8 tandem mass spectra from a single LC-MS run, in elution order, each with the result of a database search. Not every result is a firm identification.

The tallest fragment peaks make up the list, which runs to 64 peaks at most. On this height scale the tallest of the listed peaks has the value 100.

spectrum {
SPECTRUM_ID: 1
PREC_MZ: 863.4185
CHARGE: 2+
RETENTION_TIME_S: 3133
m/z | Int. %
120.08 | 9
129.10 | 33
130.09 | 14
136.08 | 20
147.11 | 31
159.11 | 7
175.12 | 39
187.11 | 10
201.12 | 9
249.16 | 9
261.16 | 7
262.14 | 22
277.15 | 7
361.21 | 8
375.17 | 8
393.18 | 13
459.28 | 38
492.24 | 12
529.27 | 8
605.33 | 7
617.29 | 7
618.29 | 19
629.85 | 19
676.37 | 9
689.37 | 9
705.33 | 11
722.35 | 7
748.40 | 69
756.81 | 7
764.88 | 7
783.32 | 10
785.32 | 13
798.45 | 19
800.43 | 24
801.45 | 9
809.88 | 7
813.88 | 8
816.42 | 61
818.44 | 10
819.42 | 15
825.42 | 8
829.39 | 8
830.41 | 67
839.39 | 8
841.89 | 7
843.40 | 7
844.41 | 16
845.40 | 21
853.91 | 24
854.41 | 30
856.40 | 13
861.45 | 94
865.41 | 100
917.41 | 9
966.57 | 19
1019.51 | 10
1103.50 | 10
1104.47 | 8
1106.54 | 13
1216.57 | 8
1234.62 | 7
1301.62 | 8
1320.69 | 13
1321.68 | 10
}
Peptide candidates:
1. SVEGRPM[+15.9949]FVSPC[+57.0215]VDK selected as M+2 [near certain]
Calculated mass: 1722.8069 Da
Bonds covered: 7 of 14
From protein: Spliceosome associated factor 3, U4/U6 recycling protein (SART3, Q15020)
Organism: Homo sapiens
Observed mass: 1724.822 Da (M+2 peak)
Marked peaks: 120.08: Imm-F, 129.10: y1-H2O+, 130.09: y1-NH3+, 147.11: y1+, 159.11: a2+, 187.11: b2+, 262.14: y2+, 361.21: y3+, 529.27: b5+, 618.29: y5+, 705.33: y6+, 809.88: y14-H2O++, 830.41: precursor-CH4SO++, 853.91: precursor-NH3++, 854.41: precursor-NH3++ isotope, 1019.51: b9+, 1106.54: b10+

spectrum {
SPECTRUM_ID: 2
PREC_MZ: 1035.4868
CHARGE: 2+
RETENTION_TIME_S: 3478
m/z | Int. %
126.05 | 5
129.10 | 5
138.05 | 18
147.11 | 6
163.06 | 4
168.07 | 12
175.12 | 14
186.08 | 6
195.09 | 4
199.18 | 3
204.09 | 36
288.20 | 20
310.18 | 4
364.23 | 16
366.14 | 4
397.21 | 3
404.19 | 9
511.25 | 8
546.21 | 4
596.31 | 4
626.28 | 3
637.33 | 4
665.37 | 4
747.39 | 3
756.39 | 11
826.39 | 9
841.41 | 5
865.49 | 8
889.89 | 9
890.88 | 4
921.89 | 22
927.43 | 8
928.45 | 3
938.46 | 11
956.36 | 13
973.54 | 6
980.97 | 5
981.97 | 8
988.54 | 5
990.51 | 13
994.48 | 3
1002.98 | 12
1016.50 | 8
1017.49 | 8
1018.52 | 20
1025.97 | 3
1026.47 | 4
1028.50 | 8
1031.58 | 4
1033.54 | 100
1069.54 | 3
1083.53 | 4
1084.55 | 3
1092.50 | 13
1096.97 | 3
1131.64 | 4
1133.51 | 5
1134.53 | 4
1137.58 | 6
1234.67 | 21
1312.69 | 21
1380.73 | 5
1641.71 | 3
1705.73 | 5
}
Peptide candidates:
1. IIHGSESM[+15.9949]DSGISLDNSYK selected as M+1 [near certain]
Calculated mass: 2067.9419 Da
Bonds covered: 10 of 18
From protein: Caspase-3 (CASP3, P42574)
Organism: Homo sapiens
Observed mass: 2068.959 Da (M+1 peak)
Marked peaks: 129.10: y1-H2O+, 147.11: y1+, 199.18: a2+, 310.18: y2+, 364.23: b3+, 397.21: y3+, 511.25: y4+, 626.28: y5+, 637.33: b6+, 826.39: y7+, 889.89: y17-CH4SO++, 921.89: y17++, 1002.98: precursor-CH4SO++, 1025.97: precursor-H2O++, 1026.47: precursor-H2O++ isotope, 1083.53: y10+, 1705.73: y16+

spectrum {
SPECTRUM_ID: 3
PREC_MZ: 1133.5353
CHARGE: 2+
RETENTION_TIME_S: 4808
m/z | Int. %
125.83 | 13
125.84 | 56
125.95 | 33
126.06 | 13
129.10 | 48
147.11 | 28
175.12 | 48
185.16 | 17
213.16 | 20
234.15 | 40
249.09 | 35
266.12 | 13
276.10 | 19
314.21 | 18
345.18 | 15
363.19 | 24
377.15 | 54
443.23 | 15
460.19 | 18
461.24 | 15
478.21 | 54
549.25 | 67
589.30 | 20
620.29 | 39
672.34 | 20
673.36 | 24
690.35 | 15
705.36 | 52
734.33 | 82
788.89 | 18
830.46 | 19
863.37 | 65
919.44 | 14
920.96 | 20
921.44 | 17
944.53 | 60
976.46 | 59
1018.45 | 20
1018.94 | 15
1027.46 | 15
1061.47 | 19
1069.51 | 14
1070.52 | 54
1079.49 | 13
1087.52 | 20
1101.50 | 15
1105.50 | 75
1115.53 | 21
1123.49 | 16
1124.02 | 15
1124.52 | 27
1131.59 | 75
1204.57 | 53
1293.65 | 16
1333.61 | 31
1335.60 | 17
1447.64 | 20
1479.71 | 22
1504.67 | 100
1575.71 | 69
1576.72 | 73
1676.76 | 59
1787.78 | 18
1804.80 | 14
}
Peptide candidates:
1. LVTM[+15.9949]QTAGNEVELENAADESK selected as M+1 [near certain]
Calculated mass: 2264.0478 Da
Bonds covered: 19 of 20
From protein: ATP-dependent translocase ABCB1 (ABCB1, P08183)
Organism: Homo sapiens
Observed mass: 2265.056 Da (M+1 peak)
Marked peaks: 129.10: y1-H2O+, 147.11: y1+, 185.16: a2+, 213.16: b2+, 234.15: y2+, 249.09: int TM[+15.9949], 276.10: int M[+15.9949]Q, 314.21: b3+, 345.18: y3-H2O+, 363.19: y3+, 377.15: int TM[+15.9949]Q, 443.23: b4-H2O+, 461.24: b4+, 478.21: y4+, 549.25: y5+, 589.30: b5+, 620.29: y6+, 672.34: b6-H2O+, 690.35: b6+, 734.33: y7+, 863.37: y8+, 976.46: y9+, 1105.50: y10+, 1124.02: precursor-H2O++, 1124.52: precursor-NH3++, 1204.57: y11+, 1333.61: y12+, 1447.64: y13+, 1504.67: y14+, 1575.71: y15+, 1576.72: y15+ isotope, 1676.76: y16+, 1787.78: y17-NH3+, 1804.80: y17+

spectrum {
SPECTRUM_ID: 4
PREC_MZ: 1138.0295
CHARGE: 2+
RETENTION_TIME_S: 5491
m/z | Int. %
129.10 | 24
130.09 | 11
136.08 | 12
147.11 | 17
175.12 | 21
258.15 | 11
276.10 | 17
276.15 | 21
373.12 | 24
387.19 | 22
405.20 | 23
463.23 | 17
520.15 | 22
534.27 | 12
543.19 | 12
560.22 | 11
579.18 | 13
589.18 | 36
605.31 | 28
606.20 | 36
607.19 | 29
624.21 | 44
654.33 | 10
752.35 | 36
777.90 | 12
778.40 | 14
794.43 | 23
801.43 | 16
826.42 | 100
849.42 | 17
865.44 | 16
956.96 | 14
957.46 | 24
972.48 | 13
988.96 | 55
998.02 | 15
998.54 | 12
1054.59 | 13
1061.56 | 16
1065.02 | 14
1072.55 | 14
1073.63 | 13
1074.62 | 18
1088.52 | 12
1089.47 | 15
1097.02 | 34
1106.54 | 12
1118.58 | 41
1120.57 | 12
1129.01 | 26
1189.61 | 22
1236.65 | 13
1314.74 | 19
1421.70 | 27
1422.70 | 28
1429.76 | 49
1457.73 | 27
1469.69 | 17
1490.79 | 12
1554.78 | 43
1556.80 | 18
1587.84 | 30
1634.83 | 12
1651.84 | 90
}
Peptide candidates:
1. QMNM[+31.9898]SPPPGNAGPVIM[+15.9949]SIEEK [likely]
2. QM[+31.9898]NMSPPPGNAGPVIM[+15.9949]SIEEK [long shot]
Localization is not certain.
Observed mass: 2274.044 Da
Marked peaks for the first candidate: 129.10: y1-H2O+, 130.09: y1-NH3+, 147.11: y1+, 258.15: y2-H2O+, 276.15: y2+, 387.19: y3-H2O+, 405.20: y3+, 463.23: int PPPGN, 520.15: b4-NH3+, 534.27: int PPPGNA, 605.31: y5+, 606.20: b5-H2O+, 607.19: b5-NH3+, 624.21: b5+, 752.35: y6+, 777.90: y15++, 778.40: y15++ isotope, 794.43: y16-CH4SO++, 826.42: y16++, 865.44: y7+, 1061.56: y9+, 1118.58: y10+, 1129.01: precursor-H2O++, 1189.61: y11+, 1457.73: y14+, 1490.79: y15-CH4SO+, 1554.78: y15+, 1587.84: y16-CH4SO+, 1651.84: y16+

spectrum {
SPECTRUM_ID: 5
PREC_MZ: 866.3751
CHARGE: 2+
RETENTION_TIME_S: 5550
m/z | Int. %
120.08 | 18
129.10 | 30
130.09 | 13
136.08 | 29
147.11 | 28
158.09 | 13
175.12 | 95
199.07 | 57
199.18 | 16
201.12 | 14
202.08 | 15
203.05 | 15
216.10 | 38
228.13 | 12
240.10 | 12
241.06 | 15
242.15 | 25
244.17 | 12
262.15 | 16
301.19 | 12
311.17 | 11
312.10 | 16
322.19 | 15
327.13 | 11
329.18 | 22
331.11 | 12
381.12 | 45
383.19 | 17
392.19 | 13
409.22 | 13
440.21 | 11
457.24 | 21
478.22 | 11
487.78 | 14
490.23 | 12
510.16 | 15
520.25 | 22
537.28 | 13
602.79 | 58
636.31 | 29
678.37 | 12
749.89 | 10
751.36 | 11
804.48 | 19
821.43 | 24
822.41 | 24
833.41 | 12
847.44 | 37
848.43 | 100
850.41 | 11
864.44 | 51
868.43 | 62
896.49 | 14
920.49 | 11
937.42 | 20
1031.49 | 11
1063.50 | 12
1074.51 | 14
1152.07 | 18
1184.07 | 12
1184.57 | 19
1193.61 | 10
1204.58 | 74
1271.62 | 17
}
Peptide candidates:
1. C[+39.9949]PASEPGLDATTASESR [likely]
Observed mass: 1730.736 Da
Marked peaks: 158.09: y1-NH3+, 175.12: y1+, 241.06: b2+, 262.15: y2+, 312.10: b3+, 381.12: b4-H2O+, 383.19: int PGLD, 478.22: y4+, 510.16: b5-H2O+, 602.79: y12++, 751.36: y7+, 937.42: y9+, 1204.58: y12+

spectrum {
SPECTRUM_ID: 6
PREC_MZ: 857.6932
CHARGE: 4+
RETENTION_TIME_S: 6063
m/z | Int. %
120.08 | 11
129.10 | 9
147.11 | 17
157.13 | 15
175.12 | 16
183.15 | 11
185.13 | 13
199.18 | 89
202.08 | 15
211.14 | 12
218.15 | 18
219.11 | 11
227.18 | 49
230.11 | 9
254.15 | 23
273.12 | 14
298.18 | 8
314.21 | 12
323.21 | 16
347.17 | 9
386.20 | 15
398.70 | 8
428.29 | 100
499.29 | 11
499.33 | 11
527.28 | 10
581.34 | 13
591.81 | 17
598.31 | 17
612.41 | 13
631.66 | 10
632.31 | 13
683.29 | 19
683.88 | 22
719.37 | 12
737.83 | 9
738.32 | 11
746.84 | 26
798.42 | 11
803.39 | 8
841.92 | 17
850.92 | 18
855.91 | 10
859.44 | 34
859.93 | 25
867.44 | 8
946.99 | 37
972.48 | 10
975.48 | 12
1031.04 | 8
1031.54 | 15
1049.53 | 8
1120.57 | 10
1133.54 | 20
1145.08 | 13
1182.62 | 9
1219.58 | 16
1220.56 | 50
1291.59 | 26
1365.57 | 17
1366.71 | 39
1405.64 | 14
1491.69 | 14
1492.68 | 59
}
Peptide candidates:
1. ASLPPKPGTM[+15.9949]AAGGGGPAPLSSAAPSPLSSSLGTAGHR selected as M+1 [very likely]
Calculated mass: 3425.7362 Da
Bonds covered: 10 of 37
From protein: SH3 domain-containing kinase-binding protein 1 (SH3KBP1, Q96B97)
Organism: Homo sapiens
Observed mass: 3426.744 Da (M+1 peak)
Marked peaks: 175.12: y1+, 230.11: int SAA, 254.15: b3-H2O+, 298.18: int SLP, 323.21: int PPK, 527.28: int PLSSAA, 591.81: y12++, 598.31: y6+, 631.66: y20+++, 719.37: y15++, 798.42: y8+, 841.92: y18++, 867.44: y9-H2O+, 946.99: y20++, 972.48: y10+, 1031.04: b24++, 1031.54: b24++ isotope, 1145.08: y26++, 1182.62: y12+, 1366.71: y14+

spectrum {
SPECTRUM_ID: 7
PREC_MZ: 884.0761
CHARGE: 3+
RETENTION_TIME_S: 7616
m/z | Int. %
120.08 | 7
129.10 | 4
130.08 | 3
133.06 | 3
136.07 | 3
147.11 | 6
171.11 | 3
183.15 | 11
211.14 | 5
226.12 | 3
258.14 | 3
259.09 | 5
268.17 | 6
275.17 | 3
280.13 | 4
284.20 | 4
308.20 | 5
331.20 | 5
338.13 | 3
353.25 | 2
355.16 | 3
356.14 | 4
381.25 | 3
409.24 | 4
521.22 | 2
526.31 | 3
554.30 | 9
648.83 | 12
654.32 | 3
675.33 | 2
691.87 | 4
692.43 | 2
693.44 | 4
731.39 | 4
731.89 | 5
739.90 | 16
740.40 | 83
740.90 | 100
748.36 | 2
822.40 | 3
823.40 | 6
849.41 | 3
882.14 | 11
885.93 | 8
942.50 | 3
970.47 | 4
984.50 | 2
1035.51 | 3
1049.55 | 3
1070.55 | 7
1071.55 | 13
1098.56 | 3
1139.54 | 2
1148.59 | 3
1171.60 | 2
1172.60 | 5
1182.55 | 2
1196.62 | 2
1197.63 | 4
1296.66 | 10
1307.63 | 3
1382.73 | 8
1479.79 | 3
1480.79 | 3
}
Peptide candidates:
1. RSPNVPGDFPDC[+57.0215]PAGM[+15.9949]LFAEEQAK selected as M+1 [very likely]
Calculated mass: 2648.1999 Da
Bonds covered: 9 of 23
From protein: Ribonucleases P/MRP protein subunit POP1 (POP1, Q99575)
Organism: Homo sapiens
Observed mass: 2649.206 Da (M+1 peak)
Marked peaks: 120.08: Imm-F, 130.08: y1-NH3+, 147.11: y1+, 526.31: a5+, 554.30: b5+, 654.32: y12++, 675.33: y6+, 822.40: y7+, 823.40: b8+, 970.47: b9+, 1139.54: y10+, 1182.55: b11+, 1307.63: y12+

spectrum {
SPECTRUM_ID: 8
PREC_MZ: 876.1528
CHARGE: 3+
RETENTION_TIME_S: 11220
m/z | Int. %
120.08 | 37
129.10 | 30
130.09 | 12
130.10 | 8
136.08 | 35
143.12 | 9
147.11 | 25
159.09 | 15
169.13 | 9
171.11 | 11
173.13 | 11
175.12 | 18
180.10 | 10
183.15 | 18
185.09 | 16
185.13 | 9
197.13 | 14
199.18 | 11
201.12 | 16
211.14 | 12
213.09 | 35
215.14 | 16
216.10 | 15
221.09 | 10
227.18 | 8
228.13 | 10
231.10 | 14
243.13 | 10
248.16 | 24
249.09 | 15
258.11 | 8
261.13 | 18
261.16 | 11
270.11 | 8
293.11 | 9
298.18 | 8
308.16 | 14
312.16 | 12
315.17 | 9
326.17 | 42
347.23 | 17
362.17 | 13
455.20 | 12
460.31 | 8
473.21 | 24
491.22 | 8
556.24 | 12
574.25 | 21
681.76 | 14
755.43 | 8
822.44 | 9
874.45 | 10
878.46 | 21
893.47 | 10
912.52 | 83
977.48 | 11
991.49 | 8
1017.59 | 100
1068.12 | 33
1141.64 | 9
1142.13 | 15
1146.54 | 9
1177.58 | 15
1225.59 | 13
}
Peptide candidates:
1. ETLM[+15.9949]TPIPFARPQDLGPTIAIVTK selected as M+1 [very likely]
Calculated mass: 2624.4248 Da
Bonds covered: 9 of 23
From protein: TBC1 domain family member 5 (TBC1D5, Q92609)
Organism: Homo sapiens
Observed mass: 2625.437 Da (M+1 peak)
Marked peaks: 120.08: Imm-F, 129.10: y1-H2O+, 130.09: y1-NH3+, 143.12: int LG-CO, 147.11: y1+, 171.11: int LG, 173.13: int VT-CO, 183.15: int PI-CO, 185.13: int IA, 197.13: int TL-H2O, 201.12: int VT, 211.14: int PI, 213.09: b2-H2O+, 215.14: int TL, 221.09: int M[+15.9949]T-CO, 231.10: b2+, 248.16: y2+, 249.09: int M[+15.9949]T, 261.13: int LM[+15.9949], 326.17: b3-H2O+, 347.23: y3+, 362.17: int TLM[+15.9949], 460.31: y4+, 473.21: b4-H2O+, 491.22: b4+, 574.25: b5-H2O+, 912.52: y17++, 1017.59: y19++, 1068.12: y20++, 1141.64: y21++, 1142.13: y21++ isotope

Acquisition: The specimen is from Homo sapiens. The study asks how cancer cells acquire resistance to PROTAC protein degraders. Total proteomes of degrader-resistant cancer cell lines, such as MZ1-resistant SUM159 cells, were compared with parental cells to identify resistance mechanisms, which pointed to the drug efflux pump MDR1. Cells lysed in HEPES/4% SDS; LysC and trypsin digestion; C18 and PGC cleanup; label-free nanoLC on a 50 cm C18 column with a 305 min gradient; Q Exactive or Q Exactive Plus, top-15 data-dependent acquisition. The sample: strain: SUM159; material: cancer cells; resistance: MZ1-resistant; extract: total proteome. Peptides were produced with trypsin as the protease. Fragment ions were generated by HCD.